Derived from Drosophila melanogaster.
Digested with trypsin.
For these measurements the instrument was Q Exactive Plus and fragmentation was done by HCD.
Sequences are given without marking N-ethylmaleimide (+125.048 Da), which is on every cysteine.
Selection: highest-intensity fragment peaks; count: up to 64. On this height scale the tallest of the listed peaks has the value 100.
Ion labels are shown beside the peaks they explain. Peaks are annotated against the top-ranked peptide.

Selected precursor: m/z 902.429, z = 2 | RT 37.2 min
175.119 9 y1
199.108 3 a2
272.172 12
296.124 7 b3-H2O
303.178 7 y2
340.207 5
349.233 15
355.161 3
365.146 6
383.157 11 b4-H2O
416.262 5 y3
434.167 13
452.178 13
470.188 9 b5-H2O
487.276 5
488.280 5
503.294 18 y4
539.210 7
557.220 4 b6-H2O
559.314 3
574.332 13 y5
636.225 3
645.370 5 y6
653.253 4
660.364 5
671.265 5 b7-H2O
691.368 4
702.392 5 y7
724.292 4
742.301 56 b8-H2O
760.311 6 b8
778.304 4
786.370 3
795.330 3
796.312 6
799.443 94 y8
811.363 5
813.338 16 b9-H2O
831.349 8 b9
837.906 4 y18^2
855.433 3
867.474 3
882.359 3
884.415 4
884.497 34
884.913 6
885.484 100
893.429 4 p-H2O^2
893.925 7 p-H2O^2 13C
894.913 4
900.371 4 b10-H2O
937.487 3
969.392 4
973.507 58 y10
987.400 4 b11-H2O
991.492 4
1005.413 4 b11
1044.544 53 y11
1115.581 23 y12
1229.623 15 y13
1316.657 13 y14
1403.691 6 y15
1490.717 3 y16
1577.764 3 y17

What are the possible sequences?
EPSSSSNAASSPGAASLQR
How sure: 99%

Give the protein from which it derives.
Autophagy-related 16, isoform F (Atg16, B7Z0R7), residues 229 to 247 (not unique: other genes encoding it, 2).

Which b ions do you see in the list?
b8, b9 and b11.